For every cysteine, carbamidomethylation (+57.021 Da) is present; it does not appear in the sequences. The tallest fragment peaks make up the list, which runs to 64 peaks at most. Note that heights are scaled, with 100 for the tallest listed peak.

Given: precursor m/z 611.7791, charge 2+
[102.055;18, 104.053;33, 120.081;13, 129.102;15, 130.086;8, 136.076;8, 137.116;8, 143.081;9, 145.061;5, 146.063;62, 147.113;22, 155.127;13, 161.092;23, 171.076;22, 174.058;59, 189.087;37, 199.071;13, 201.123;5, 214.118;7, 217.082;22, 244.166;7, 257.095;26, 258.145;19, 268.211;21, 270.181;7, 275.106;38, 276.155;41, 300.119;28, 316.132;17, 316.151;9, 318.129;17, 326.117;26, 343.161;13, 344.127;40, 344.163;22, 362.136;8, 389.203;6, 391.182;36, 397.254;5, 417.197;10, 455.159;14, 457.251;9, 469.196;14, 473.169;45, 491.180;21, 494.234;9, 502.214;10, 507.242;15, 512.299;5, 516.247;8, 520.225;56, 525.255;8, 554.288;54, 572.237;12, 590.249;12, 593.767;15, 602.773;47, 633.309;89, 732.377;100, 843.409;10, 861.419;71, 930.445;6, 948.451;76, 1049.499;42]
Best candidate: [Acetyl]-MTSEVIEDEK
ID confidence: confident
Close rivals: none found
Formula: C50H83N11O22S
Error: +0.1 ppm
Bonds covered: 9 of 9
Protein: N-terminal Xaa-Pro-Lys N-methyltransferase 1 (NTMT1, Q9BV86)
Location: 1-10
Measured neutral mass: 1221.544 Da
Order not fixed by the main ion series: none
Peaks accounted for: 147.113 is y1, 276.155 is y2, 391.182 is y3, 520.225 is y4, 633.309 is y5, 732.377 is y6, 861.419 is y7, 948.451 is y8, 1049.499 is y9, 525.255 is y9(2+), 174.058 is b1, 275.106 is b2, 362.136 is b3, 491.180 is b4, 590.249 is b5, 129.102 is y1-H2O, 130.086 is y1-NH3, 258.145 is y2-H2O, 502.214 is y4-H2O, 843.409 is y7-H2O, 930.445 is y8-H2O, 516.247 is y9-H2O(2+), 257.095 is b2-H2O, 344.127 is b3-H2O, 473.169 is b4-H2O, 572.237 is b5-H2O, 146.063 is a1, 602.773 is parent-H2O(2+), 161.092 is internal TS-CO, 171.076 is internal TS-H2O, 189.087 is internal TS, 199.071 is internal SE-H2O, 217.082 is internal SE, 300.119 is internal TSE-H2O, 316.151 is internal SEV, 318.129 is internal TSE, 417.197 is internal TSEV, 102.055 is immonium E, 104.053 is immonium M

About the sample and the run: The sample under study is from Homo sapiens. Sample details: material: cells; strain: 143B.TK- and its rho0 derivative (mixed); method: SILAC labelling, Q Exactive; silac mix: rho0 cells versus parental 143B.TK- cells. Digest: trypsin. Frag. method: HCD.